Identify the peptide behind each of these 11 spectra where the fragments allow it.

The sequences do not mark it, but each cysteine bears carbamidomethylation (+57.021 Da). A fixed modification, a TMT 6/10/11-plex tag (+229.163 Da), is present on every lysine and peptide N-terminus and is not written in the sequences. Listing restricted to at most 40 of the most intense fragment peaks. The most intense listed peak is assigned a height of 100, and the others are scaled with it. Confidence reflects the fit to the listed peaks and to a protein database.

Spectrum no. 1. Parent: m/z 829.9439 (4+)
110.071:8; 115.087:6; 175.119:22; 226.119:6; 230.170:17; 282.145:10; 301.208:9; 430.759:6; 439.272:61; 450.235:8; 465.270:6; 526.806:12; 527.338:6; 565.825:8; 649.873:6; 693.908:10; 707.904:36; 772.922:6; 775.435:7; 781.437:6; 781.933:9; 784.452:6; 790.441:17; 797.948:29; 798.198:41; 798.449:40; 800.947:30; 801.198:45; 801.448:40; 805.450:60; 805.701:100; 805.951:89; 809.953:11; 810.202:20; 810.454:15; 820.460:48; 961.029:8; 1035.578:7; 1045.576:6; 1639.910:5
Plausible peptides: {"AATATRPPGPPPAPQPPSPAPSS(+79.97)PPRPALAR": "moderate", "AATATRPPGPPPAPQPPSPAPS(+79.97)SPPRPALAR": "very low"}
Positional isomers that this scan does not fully resolve.
Labelled peaks (first sequence):
110.071:8 (none); 115.087:6 (none); 175.119:22 (y1+); 226.119:6 (none); 230.170:17 (cleaved tag); 282.145:10 (internal-PPS); 301.208:9 (b1+); 430.759:6 (y8-NH3++); 439.272:61 (y8++); 450.235:8 (internal-PPSPA); 465.270:6 (none); 526.806:12 (b9++); 527.338:6 (none); 565.825:8 (y11-H3PO4++); 649.873:6 (y13-H3PO4++); 693.908:10 (none); 707.904:36 (b13++); 772.922:6 (none); 775.435:7 (none); 781.437:6 (none); 781.933:9 (none); 784.452:6 (b6-NH3+); 790.441:17 (y16-H3PO4++); 797.948:29 (none); 798.198:41 (none); 798.449:40 (none); 800.947:30 (none); 801.198:45 (none); 801.448:40 (none); 805.450:60 (p-H3PO4++++); 805.701:100 (p-H3PO4++++ isotope); 805.951:89 (p-H3PO4++++ 2nd isotope); 809.953:11 (none); 810.202:20 (none); 810.454:15 (none); 820.460:48 (b15++); 961.029:8 (b18++); 1035.578:7 (b9-NH3+); 1045.576:6 (none); 1639.910:5 (b15+)

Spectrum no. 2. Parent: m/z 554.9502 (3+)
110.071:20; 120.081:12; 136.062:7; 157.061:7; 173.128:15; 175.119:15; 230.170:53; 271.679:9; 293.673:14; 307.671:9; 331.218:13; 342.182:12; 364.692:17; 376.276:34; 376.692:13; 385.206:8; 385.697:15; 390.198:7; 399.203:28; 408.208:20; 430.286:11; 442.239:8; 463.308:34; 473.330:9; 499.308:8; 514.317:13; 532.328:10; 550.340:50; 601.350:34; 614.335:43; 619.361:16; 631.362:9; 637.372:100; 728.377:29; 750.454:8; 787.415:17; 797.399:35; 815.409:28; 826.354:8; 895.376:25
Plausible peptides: {"TVS(+79.97)DNSLSSSK": "very high"}
Labelled peaks:
110.071:20 (none); 120.081:12 (none); 136.062:7 (none); 157.061:7 (none); 173.128:15 (none); 175.119:15 (none); 230.170:53 (cleaved tag); 271.679:9 (none); 293.673:14 (none); 307.671:9 (none); 331.218:13 (b1+); 342.182:12 (none); 364.692:17 (none); 376.276:34 (y1+); 376.692:13 (none); 385.206:8 (none); 385.697:15 (none); 390.198:7 (none); 399.203:28 (none); 408.208:20 (none); 430.286:11 (b2+); 442.239:8 (none); 463.308:34 (y2+); 473.330:9 (none); 499.308:8 (b3-H3PO4+); 514.317:13 (none); 532.328:10 (y3-H2O+); 550.340:50 (y3+); 601.350:34 (none); 614.335:43 (b4-H3PO4+); 619.361:16 (y4-H2O+); 631.362:9 (none); 637.372:100 (y4+); 728.377:29 (b5-H3PO4+); 750.454:8 (y5+); 787.415:17 (none); 797.399:35 (none); 815.409:28 (b6-H3PO4+); 826.354:8 (b5+); 895.376:25 (b6-H2O+)

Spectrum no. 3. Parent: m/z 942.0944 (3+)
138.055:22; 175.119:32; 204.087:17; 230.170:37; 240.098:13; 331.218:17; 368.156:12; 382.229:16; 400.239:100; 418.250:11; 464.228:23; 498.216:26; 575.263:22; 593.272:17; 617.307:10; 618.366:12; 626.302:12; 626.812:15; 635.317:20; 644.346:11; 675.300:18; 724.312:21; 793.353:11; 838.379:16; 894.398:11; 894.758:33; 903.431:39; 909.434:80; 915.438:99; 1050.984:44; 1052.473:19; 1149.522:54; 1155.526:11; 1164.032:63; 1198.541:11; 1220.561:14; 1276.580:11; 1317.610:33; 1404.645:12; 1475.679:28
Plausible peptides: {"TS(+79.97)PEPQREDASPAPGTTAEEAMSR": "very high"}
Labelled peaks:
138.055:22 (none); 175.119:32 (y1+); 204.087:17 (none); 230.170:37 (cleaved tag); 240.098:13 (none); 331.218:17 (b1+); 368.156:12 (none); 382.229:16 (none); 400.239:100 (b2-H3PO4+); 418.250:11 (none); 464.228:23 (y4+); 498.216:26 (b2+); 575.263:22 (y11++); 593.272:17 (y5+); 617.307:10 (none); 618.366:12 (none); 626.302:12 (none); 626.812:15 (none); 635.317:20 (none); 644.346:11 (none); 675.300:18 (b9++); 724.312:21 (b4+); 793.353:11 (y7+); 838.379:16 (b13++); 894.398:11 (y8+); 894.758:33 (none); 903.431:39 (none); 909.434:80 (p-H3PO4+++); 915.438:99 (none); 1050.984:44 (y20++); 1052.473:19 (y10+); 1149.522:54 (y11+); 1155.526:11 (y22-NH3++); 1164.032:63 (y22++); 1198.541:11 (y23-H3PO4++); 1220.561:14 (y12+); 1276.580:11 (none); 1317.610:33 (y13+); 1404.645:12 (y14+); 1475.679:28 (y15+)

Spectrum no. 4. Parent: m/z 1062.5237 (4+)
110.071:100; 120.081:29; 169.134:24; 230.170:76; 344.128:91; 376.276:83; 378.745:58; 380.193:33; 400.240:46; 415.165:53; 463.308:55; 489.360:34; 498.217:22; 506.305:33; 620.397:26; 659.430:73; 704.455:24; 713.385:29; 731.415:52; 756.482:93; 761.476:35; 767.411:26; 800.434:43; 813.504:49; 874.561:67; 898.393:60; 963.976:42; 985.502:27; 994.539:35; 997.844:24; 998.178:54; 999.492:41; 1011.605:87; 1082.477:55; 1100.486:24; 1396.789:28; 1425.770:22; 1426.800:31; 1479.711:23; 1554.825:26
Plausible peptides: {"TS(+79.97)PSSFPSPGPQPSGPSWTATFDPVPMDAPTGPPVSK": "moderate", "T(+79.97)SPSSFPSPGPQPSGPSWTATFDPVPMDAPTGPPVSK": "very low"}
Positional isomers that this scan does not fully resolve.
Labelled peaks (first sequence):
110.071:100 (none); 120.081:29 (immonium F); 169.134:24 (none); 230.170:76 (cleaved tag); 344.128:91 (internal-PMD); 376.276:83 (y1+); 378.745:58 (y5++); 380.193:33 (internal-PGPQ); 400.240:46 (b2-H3PO4+); 415.165:53 (internal-PMDA); 463.308:55 (y2+); 489.360:34 (none); 498.217:22 (b2+); 506.305:33 (y8++); 620.397:26 (none); 659.430:73 (y4+); 704.455:24 (none); 713.385:29 (y12++); 731.415:52 (none); 756.482:93 (y5+); 761.476:35 (none); 767.411:26 (none); 800.434:43 (none); 813.504:49 (y6+); 874.561:67 (none); 898.393:60 (b6-H2O+); 963.976:42 (none); 985.502:27 (none); 994.539:35 (none); 997.844:24 (none); 998.178:54 (none); 999.492:41 (none); 1011.605:87 (y8+); 1082.477:55 (b8-H2O+); 1100.486:24 (b8+); 1396.789:28 (none); 1425.770:22 (y12+); 1426.800:31 (none); 1479.711:23 (none); 1554.825:26 (none)

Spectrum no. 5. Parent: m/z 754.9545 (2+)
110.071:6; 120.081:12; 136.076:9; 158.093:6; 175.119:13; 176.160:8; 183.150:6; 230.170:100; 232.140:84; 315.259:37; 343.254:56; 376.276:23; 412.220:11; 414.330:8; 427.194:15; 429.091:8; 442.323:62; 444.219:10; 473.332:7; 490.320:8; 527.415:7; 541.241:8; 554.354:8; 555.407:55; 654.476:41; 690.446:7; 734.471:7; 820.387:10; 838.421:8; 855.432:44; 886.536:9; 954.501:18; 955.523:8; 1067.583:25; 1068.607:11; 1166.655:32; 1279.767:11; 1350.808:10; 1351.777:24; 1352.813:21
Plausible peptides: {"IVIVPSLNPDGR": "very high"}
Labelled peaks:
110.071:6 (none); 120.081:12 (none); 136.076:9 (none); 158.093:6 (y1-NH3+); 175.119:13 (y1+); 176.160:8 (none); 183.150:6 (none); 230.170:100 (cleaved tag); 232.140:84 (y2+); 315.259:37 (a1+); 343.254:56 (b1+); 376.276:23 (none); 412.220:11 (internal-PSLN); 414.330:8 (a2+); 427.194:15 (y4-NH3+); 429.091:8 (none); 442.323:62 (b2+); 444.219:10 (y4+); 473.332:7 (none); 490.320:8 (none); 527.415:7 (a3+); 541.241:8 (y5-NH3+); 554.354:8 (none); 555.407:55 (b3+); 654.476:41 (b4+); 690.446:7 (none); 734.471:7 (none); 820.387:10 (none); 838.421:8 (none); 855.432:44 (y8+); 886.536:9 (none); 954.501:18 (y9+); 955.523:8 (none); 1067.583:25 (y10+); 1068.607:11 (none); 1166.655:32 (y11+); 1279.767:11 (none); 1350.808:10 (none); 1351.777:24 (none); 1352.813:21 (none)

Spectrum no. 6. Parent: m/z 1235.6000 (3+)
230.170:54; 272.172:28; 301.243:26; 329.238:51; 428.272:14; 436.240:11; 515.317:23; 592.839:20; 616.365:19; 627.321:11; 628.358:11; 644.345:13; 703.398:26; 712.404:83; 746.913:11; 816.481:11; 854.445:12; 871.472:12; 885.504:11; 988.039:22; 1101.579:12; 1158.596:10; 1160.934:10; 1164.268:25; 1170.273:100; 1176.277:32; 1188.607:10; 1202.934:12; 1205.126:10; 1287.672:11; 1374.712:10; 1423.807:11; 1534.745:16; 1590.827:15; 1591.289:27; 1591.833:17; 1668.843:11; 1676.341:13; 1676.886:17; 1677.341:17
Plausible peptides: {"VWTSLS(+79.97)SESVSCPQGSLS(+79.97)PAASLIQVSERPR": "very low", "VWTSLSSESVS(+79.97)CPQGSLS(+79.97)PAASLIQVSERPR": "very low", "VWTSLSS(+79.97)ESVSCPQGSLS(+79.97)PAASLIQVSERPR": "very low", "VWTSLSSES(+79.97)VSCPQGSLS(+79.97)PAASLIQVSERPR": "very low"}
Positional isomers that this scan does not fully resolve.
Labelled peaks (first sequence):
230.170:54 (cleaved tag); 272.172:28 (y2+); 301.243:26 (a1+); 329.238:51 (b1+); 428.272:14 (y3+); 436.240:11 (y7++); 515.317:23 (b2+); 592.839:20 (y10++); 616.365:19 (b3+); 627.321:11 (y5-NH3+); 628.358:11 (y11++); 644.345:13 (y5+); 703.398:26 (b4+); 712.404:83 (y13++); 746.913:11 (y14-H3PO4++); 816.481:11 (b5+); 854.445:12 (y7-NH3+); 871.472:12 (y7+); 885.504:11 (b6-H3PO4+); 988.039:22 (y19-H3PO4++); 1101.579:12 (b8-H3PO4+); 1158.596:10 (none); 1160.934:10 (none); 1164.268:25 (none); 1170.273:100 (none); 1176.277:32 (none); 1188.607:10 (b9-H3PO4+); 1202.934:12 (p-H3PO4+++); 1205.126:10 (none); 1287.672:11 (b10-H3PO4+); 1374.712:10 (b11-H3PO4+); 1423.807:11 (y13+); 1534.745:16 (b12-H3PO4+); 1590.827:15 (none); 1591.289:27 (none); 1591.833:17 (none); 1668.843:11 (none); 1676.341:13 (none); 1676.886:17 (none); 1677.341:17 (none)

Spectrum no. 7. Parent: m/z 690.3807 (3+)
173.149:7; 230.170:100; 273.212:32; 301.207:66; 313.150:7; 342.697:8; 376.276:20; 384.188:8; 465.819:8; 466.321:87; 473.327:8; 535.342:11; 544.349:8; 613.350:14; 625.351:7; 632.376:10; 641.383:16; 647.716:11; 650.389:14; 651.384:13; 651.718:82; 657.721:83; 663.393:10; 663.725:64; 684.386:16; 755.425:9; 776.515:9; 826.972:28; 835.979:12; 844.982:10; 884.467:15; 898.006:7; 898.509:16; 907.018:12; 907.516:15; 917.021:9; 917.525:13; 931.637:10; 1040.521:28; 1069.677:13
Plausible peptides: {"APSQAAESS(+79.97)PTKK": "moderate", "APSQAAES(+79.97)SPTKK": "very low"}
Positional isomers that this scan does not fully resolve.
Labelled peaks (first sequence):
173.149:7 (none); 230.170:100 (cleaved tag); 273.212:32 (a1+); 301.207:66 (b1+); 313.150:7 (internal-PSQ); 342.697:8 (none); 376.276:20 (y1+); 384.188:8 (internal-PSQA); 465.819:8 (none); 466.321:87 (y4++); 473.327:8 (none); 535.342:11 (none); 544.349:8 (y6-H3PO4++); 613.350:14 (b4+); 625.351:7 (none); 632.376:10 (none); 641.383:16 (none); 647.716:11 (none); 650.389:14 (none); 651.384:13 (none); 651.718:82 (none); 657.721:83 (p-H3PO4+++); 663.393:10 (none); 663.725:64 (none); 684.386:16 (b5+); 755.425:9 (b6+); 776.515:9 (none); 826.972:28 (none); 835.979:12 (y12-H3PO4++); 844.982:10 (none); 884.467:15 (b7+); 898.006:7 (none); 898.509:16 (none); 907.018:12 (none); 907.516:15 (none); 917.021:9 (none); 917.525:13 (none); 931.637:10 (y4+); 1040.521:28 (b9-H3PO4+); 1069.677:13 (none)

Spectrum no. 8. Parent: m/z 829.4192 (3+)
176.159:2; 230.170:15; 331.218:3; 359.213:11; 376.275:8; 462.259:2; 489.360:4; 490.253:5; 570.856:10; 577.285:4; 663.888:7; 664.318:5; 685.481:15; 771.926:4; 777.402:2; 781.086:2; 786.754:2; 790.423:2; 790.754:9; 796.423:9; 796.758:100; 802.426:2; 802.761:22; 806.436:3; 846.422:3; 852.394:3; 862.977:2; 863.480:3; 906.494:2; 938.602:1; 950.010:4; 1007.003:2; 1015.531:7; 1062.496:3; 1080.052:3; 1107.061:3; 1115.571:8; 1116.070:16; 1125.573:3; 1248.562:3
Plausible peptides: {"EMSSLS(+79.97)SEGEGQNRPVLK": "high"}
Labelled peaks:
176.159:2 (none); 230.170:15 (cleaved tag); 331.218:3 (a1+); 359.213:11 (b1+); 376.275:8 (y1+); 462.259:2 (a2+); 489.360:4 (y2+); 490.253:5 (b2+); 570.856:10 (y8++); 577.285:4 (b3+); 663.888:7 (y10++); 664.318:5 (b4+); 685.481:15 (y4+); 771.926:4 (y12++); 777.402:2 (b5+); 781.086:2 (none); 786.754:2 (none); 790.423:2 (none); 790.754:9 (none); 796.423:9 (none); 796.758:100 (p-H3PO4+++); 802.426:2 (none); 802.761:22 (none); 806.436:3 (y13-H3PO4++); 846.422:3 (b6-H3PO4+); 852.394:3 (b14-H3PO4++); 862.977:2 (y14-H3PO4++); 863.480:3 (y14-H3PO4++ isotope); 906.494:2 (y15-H3PO4++); 938.602:1 (y6-NH3+); 950.010:4 (y16-H3PO4++); 1007.003:2 (b17-H3PO4++); 1015.531:7 (y17-H3PO4++); 1062.496:3 (b8-H3PO4+); 1080.052:3 (none); 1107.061:3 (none); 1115.571:8 (none); 1116.070:16 (none); 1125.573:3 (none); 1248.562:3 (b10-H3PO4+)

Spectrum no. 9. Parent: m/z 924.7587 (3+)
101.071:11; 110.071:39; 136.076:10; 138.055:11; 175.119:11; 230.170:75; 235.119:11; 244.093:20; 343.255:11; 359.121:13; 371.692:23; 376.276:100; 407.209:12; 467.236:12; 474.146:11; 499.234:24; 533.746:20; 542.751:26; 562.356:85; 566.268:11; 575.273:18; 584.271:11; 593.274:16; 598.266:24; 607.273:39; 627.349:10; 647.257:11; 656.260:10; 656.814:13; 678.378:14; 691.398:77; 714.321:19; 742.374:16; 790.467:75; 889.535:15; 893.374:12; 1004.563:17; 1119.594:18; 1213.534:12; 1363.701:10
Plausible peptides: {"LM(+15.99)HDAS(+79.97)DSEVDQDDVVEWK": "high", "LM(+15.99)HDASDS(+79.97)EVDQDDVVEWK": "very low"}
Positional isomers that this scan does not fully resolve.
Labelled peaks (first sequence):
101.071:11 (immonium Q); 110.071:39 (immonium H); 136.076:10 (none); 138.055:11 (none); 175.119:11 (none); 230.170:75 (cleaved tag); 235.119:11 (none); 244.093:20 (internal-DQ); 343.255:11 (b1+); 359.121:13 (internal-DQD); 371.692:23 (b4++); 376.276:100 (y1+); 407.209:12 (b5++); 467.236:12 (none); 474.146:11 (internal-DQDD); 499.234:24 (b7-H3PO4++); 533.746:20 (none); 542.751:26 (b8-H3PO4++); 562.356:85 (y2+); 566.268:11 (none); 575.273:18 (none); 584.271:11 (none); 593.274:16 (none); 598.266:24 (none); 607.273:39 (b9-H3PO4++); 627.349:10 (b3+); 647.257:11 (b9-H2O++); 656.260:10 (b9++); 656.814:13 (none); 678.378:14 (b4-CH4SO+); 691.398:77 (y3+); 714.321:19 (b11-H3PO4++); 742.374:16 (b4+); 790.467:75 (y4+); 889.535:15 (y5+); 893.374:12 (b14-H3PO4++); 1004.563:17 (y6+); 1119.594:18 (y7+); 1213.534:12 (b9-H3PO4+); 1363.701:10 (none)

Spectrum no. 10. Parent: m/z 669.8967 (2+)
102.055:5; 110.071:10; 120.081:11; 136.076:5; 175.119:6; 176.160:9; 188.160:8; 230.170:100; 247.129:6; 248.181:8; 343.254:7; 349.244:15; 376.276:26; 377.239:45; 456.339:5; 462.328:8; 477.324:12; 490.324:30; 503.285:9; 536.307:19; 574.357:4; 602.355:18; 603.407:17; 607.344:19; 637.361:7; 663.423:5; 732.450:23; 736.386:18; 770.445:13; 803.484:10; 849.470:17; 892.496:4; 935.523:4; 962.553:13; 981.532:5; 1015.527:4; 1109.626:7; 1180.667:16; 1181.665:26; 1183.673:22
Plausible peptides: {"FLLEACK": "very high"}
Labelled peaks:
102.055:5 (immonium E); 110.071:10 (none); 120.081:11 (immonium F); 136.076:5 (none); 175.119:6 (none); 176.160:9 (none); 188.160:8 (none); 230.170:100 (cleaved tag); 247.129:6 (none); 248.181:8 (none); 343.254:7 (none); 349.244:15 (a1+); 376.276:26 (y1+); 377.239:45 (b1+); 456.339:5 (none); 462.328:8 (a2+); 477.324:12 (none); 490.324:30 (b2+); 503.285:9 (none); 536.307:19 (y2+); 574.357:4 (none); 602.355:18 (none); 603.407:17 (b3+); 607.344:19 (y3+); 637.361:7 (none); 663.423:5 (none); 732.450:23 (b4+); 736.386:18 (y4+); 770.445:13 (none); 803.484:10 (b5+); 849.470:17 (y5+); 892.496:4 (none); 935.523:4 (none); 962.553:13 (y6+); 981.532:5 (none); 1015.527:4 (none); 1109.626:7 (none); 1180.667:16 (none); 1181.665:26 (none); 1183.673:22 (none)

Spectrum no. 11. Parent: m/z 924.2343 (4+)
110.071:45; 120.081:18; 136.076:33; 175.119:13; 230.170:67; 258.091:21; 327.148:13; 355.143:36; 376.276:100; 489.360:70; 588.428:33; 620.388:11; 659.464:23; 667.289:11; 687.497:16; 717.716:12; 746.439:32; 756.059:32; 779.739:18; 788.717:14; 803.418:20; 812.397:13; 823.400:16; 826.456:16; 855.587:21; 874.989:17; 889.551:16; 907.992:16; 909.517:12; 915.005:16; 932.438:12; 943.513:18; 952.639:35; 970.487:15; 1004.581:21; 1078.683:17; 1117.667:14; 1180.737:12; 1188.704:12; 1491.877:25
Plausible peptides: {"IKEEVLS(+79.97)ESETEAHQDAAALDSDVVIK": "high", "IKEEVLSES(+79.97)ETEAHQDAAALDSDVVIK": "very low"}
Positional isomers that this scan does not fully resolve.
Labelled peaks (first sequence):
110.071:45 (immonium H); 120.081:18 (none); 136.076:33 (none); 175.119:13 (none); 230.170:67 (cleaved tag); 258.091:21 (none); 327.148:13 (none); 355.143:36 (none); 376.276:100 (y1+); 489.360:70 (y2+); 588.428:33 (y3+); 620.388:11 (b7-H3PO4++); 659.464:23 (none); 667.289:11 (none); 687.497:16 (y4+); 717.716:12 (none); 746.439:32 (none); 756.059:32 (none); 779.739:18 (none); 788.717:14 (b16+++); 803.418:20 (none); 812.397:13 (b17+++); 823.400:16 (none); 826.456:16 (none); 855.587:21 (none); 874.989:17 (none); 889.551:16 (y6+); 907.992:16 (b12-H3PO4++); 909.517:12 (none); 915.005:16 (none); 932.438:12 (none); 943.513:18 (b13-H3PO4++); 952.639:35 (none); 970.487:15 (none); 1004.581:21 (y7+); 1078.683:17 (none); 1117.667:14 (y8+); 1180.737:12 (none); 1188.704:12 (y9+); 1491.877:25 (none)

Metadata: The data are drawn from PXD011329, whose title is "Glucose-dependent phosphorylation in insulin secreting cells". Taxon: Rattus norvegicus. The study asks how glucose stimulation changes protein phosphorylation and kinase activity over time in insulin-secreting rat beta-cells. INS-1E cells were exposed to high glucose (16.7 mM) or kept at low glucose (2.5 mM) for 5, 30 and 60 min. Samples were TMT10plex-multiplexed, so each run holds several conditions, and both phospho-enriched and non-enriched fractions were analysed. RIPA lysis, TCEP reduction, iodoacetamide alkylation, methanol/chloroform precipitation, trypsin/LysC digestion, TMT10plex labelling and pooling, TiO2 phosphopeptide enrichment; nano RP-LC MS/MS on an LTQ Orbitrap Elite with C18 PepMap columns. The protease used was trypsin. Mass spectrometer: LTQ Orbitrap Elite.